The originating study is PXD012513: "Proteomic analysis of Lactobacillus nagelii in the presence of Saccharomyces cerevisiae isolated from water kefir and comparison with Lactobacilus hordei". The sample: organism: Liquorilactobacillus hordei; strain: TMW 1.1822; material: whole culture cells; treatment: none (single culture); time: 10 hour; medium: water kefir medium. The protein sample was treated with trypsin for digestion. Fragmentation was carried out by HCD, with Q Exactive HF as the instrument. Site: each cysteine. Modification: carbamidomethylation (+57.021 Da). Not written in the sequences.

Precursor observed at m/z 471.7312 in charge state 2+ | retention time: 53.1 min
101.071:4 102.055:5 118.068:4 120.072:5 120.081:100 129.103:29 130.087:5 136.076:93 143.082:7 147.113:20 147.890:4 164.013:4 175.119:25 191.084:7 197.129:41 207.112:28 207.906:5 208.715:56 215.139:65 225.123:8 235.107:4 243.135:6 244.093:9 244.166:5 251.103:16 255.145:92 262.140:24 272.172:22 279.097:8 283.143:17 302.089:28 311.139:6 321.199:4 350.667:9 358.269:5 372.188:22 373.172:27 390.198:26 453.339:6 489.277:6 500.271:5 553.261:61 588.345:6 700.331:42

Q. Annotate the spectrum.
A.
147.11,y1+
262.14,y2+
700.33,y5+
350.67,y5++
243.14,b2+
390.20,b3+
553.26,b4+
129.10,y1-H2O+
130.09,y1-NH3+
373.17,y3-NH3+
225.12,b2-H2O+
372.19,b3-H2O+
102.06,a1+
215.14,a2+
244.09,int QD
283.14,int FY-CO
311.14,int FY
101.07,immonium Q
120.08,immonium F
136.08,immonium Y

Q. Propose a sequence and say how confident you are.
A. ELFYQDK (almost certain, 99%)

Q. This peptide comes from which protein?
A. GntR family transcriptional regulator (BSQ49_01330, A0A3Q8C8K2, Liquorilactobacillus hordei), residues 88 to 94.

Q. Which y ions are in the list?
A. y1, y2 and y5.

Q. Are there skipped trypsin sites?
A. Missed sites: 0.

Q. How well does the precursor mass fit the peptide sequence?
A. Calculation gives m/z 471.7320, hence an error of -1.7 ppm.